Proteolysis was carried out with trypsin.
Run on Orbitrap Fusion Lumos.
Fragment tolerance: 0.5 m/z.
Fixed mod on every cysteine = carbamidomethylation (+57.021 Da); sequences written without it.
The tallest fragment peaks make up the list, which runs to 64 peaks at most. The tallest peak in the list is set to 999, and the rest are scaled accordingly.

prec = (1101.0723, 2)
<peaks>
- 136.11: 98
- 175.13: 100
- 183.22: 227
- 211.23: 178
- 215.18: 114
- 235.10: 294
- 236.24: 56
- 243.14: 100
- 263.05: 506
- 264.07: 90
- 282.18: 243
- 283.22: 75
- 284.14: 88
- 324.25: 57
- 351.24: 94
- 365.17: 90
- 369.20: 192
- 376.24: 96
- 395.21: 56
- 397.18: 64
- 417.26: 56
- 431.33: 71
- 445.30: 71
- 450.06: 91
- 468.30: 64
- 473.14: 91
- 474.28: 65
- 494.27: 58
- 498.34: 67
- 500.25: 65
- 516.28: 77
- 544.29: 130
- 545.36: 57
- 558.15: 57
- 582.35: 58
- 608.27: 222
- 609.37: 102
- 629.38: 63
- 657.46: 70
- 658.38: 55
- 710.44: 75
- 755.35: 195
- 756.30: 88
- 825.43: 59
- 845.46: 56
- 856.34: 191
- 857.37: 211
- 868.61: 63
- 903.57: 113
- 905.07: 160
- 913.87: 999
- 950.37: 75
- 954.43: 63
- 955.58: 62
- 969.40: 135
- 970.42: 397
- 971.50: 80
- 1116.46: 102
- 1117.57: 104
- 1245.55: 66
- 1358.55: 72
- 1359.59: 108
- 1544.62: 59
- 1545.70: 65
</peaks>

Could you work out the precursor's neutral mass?
The m/z less the proton mass (1.00728), all multiplied by 2, is 2200.130 Da.

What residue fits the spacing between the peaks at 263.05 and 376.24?
The gap amounts to 113.19; the matching residue is leucine or isoleucine (L/I) at residue mass 113.08.

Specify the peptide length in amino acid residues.
19 residues in total.

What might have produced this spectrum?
{"YVLPLASVNQFLTFGGEW[+3.9949]R": "probable"}

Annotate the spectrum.
y16^2+ 913.87 | b2 263.05 | y17^2+ 970.42 | a2 235.10 | y5 608.27 | y6 755.35 | y7 856.34 | y8 969.40 | y9 1116.46 | y5 isotope 609.37 | y1 175.13 | b3 376.24 | b4 473.14 | y2 365.17 | y6 isotope 756.30 | y11 1358.55 | a4 445.30 | b6 657.46 | y13 isotope 1545.70 | a6 629.38 | b8-H2O 825.43 | y13 1544.62 | y3 494.27

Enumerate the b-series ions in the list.
b2, b3, b4 and b6.

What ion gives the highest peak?
The ion observed at m/z 913.87 is y16^2+. It represents the last 16 residues (PLASVNQFLTFGGEWR), charge 2+.

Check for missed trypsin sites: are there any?
There are none.

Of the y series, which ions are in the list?
y1, y2, y3, y5, y6, y7, y8, y9, y11, y13, y16 and y17.